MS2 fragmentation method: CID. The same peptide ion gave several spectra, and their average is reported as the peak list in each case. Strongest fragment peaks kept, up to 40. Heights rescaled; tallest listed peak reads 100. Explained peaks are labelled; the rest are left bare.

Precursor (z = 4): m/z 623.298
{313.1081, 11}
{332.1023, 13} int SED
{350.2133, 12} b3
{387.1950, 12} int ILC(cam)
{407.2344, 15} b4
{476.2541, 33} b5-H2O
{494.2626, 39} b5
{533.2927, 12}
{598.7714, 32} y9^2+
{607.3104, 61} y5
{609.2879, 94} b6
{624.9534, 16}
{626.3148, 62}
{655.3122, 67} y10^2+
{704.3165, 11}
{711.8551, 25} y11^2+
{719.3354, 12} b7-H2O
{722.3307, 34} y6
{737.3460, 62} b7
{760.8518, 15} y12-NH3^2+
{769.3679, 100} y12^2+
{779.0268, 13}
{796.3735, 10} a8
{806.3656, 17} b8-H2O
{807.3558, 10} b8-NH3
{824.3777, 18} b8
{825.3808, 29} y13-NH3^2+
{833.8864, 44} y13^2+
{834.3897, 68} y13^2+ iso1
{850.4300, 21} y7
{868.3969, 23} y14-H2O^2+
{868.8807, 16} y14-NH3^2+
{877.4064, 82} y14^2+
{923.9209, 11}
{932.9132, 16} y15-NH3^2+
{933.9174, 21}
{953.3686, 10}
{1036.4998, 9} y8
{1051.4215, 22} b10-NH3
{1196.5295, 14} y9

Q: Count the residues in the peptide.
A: 21 residues.

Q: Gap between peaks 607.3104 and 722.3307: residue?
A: The gap equals 115.0203 and corresponds to aspartate (D), which has a residue mass of 115.0269.

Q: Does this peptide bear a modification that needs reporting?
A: Yes. The peptide carries the following: carbamidomethylation on C13.

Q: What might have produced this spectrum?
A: HVLGSDQSEDILC(cam)WKDPEHPK
Match confidence: high, 99%

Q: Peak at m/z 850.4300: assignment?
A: Ion y7 is the peak at m/z 850.4300: the last 7 residues (KDPEHPK), charge 1+.

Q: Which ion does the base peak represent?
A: m/z 769.3679 is labelled y12^2+, which refers to the last 12 residues (DILCWKDPEHPK), charge 2+.